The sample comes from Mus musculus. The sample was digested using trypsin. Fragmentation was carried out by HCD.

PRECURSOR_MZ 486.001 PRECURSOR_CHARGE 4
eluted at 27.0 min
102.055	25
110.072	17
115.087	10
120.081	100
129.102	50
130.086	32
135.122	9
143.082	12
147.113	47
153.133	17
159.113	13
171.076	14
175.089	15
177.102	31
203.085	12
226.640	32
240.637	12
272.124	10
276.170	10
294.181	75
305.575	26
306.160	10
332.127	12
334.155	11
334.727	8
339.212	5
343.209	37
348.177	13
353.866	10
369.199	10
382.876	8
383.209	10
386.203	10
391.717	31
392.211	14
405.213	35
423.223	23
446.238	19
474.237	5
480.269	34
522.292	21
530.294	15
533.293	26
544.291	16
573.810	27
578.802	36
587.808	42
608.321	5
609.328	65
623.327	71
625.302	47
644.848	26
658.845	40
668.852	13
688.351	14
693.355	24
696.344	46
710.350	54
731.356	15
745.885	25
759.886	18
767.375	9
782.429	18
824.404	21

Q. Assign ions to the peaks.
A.
147.113 → y1 +K
294.181 → y2 +F
423.223 → y3 +E
522.292 → y4 +V
625.302 → y5 +C
696.344 → y6 +A
767.375 → y7 +A
731.356 → y14^2+
343.209 → b3 +SVR
480.269 → b4 +H
240.637 → b4^2+
544.291 → b10^2+
587.808 → b11^2+ +S
392.211 → b11^3+
623.327 → b12^2+ +A
658.845 → b13^2+ +A
710.350 → b14^2+ +C
759.886 → b15^2+ +V
824.404 → b16^2+ +E
129.102 → y1-H2O
130.086 → y1-NH3
276.170 → y2-H2O
405.213 → y3-H2O
688.351 → b6-H2O
578.802 → b11-H2O^2+
159.113 → a2
115.087 → int AA-CO
143.082 → int AA
175.089 → int CV-CO
203.085 → int CV
332.127 → int CVE
102.055 → imm(E)
110.072 → imm(H)
120.081 → imm(F)

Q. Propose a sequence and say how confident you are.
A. SVRHPERPGASAACVEFK - firm, 99%

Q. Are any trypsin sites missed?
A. 1, C-terminal to R3.

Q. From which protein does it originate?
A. Cartilage intermediate layer protein 2 (Cilp2, D3Z7H8), residues 983 to 1000.

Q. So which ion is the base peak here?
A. The peak at m/z 120.081 is assigned to imm(F), which represents the immonium ion of phenylalanine.